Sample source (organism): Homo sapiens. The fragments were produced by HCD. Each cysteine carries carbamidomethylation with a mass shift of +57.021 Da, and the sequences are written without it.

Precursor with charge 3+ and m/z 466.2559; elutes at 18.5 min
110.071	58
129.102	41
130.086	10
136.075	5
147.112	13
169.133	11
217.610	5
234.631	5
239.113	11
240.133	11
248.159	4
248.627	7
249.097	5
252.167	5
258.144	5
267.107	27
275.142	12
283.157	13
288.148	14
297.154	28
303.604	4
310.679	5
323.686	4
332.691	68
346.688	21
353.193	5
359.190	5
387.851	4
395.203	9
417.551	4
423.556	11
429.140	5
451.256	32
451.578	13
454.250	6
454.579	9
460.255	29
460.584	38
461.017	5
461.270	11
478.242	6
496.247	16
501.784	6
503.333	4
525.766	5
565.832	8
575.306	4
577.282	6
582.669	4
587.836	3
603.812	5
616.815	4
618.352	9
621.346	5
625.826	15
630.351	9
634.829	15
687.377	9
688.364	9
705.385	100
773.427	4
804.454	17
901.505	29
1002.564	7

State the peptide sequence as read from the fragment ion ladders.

The precursor at m/z 466.2559 with charge 3+ has a neutral mass of 1395.746 Da.

From the C-terminus, the y series, with water plus one proton (19.018) as its origin:
y1 147.112: +128.094 = K
y2 248.159: +101.047 = T
y4 503.333: +255.174 = a gap that could be R + V
y5 618.352: +115.019 = D
y6 705.385: +87.033 = S
y7 804.454: +99.069 = V
y8 901.505: +97.051 = P
y9 1002.564: +101.059 = T
From the final y ion to the full peptide (MH+): 394.19 = unidentified residues

b series, N-terminal end first, starting from the mass of a proton (1.007):
b2 267.107: +266.100 = a gap that could be E + H
b3 395.203: +128.096 = K
b4 496.247: +101.044 = T

Sequence with mass gaps: (266.100 Da)KTPVSD(255.174 Da)TK.

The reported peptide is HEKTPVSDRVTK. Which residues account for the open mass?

266.100: HE, 266.102 by calculation
255.174: RV, 255.170 by calculation
Total: 1395.747 Da calculated, 1395.746 Da from the precursor.

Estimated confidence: 0.99
Fragment annotation:
m/z 110.07: immonium H
m/z 129.10: y1-18
m/z 130.09: y1-17
m/z 147.11: y1
m/z 239.11: a2
m/z 240.13: int. EK-18
m/z 248.16: y2
m/z 248.63: b4(2+)
m/z 249.10: b2-18
m/z 252.17: y4(2+)
m/z 258.14: int. EK
m/z 267.11: b2
m/z 288.15: b5-18(2+)
m/z 297.15: b5(2+)
m/z 346.69: b6(2+)
m/z 353.19: y6(2+)
m/z 359.19: int. EKT
m/z 395.20: b3
m/z 451.26: y8(2+)
m/z 460.26: precursor-18(3+)
m/z 460.58: precursor-17(3+)
m/z 478.24: b4-18
m/z 496.25: b4
m/z 501.78: y9(2+)
m/z 503.33: y4
m/z 525.77: b9(2+)
m/z 565.83: y10(2+)
m/z 575.31: b10(2+)
m/z 616.82: b11-18(2+)
m/z 618.35: y5
m/z 621.35: y11-18(2+)
m/z 625.83: b11(2+)
m/z 630.35: y11(2+)
m/z 687.38: y6-18
m/z 688.36: y6-17
m/z 705.39: y6
m/z 804.45: y7
m/z 901.51: y8
m/z 1002.56: y9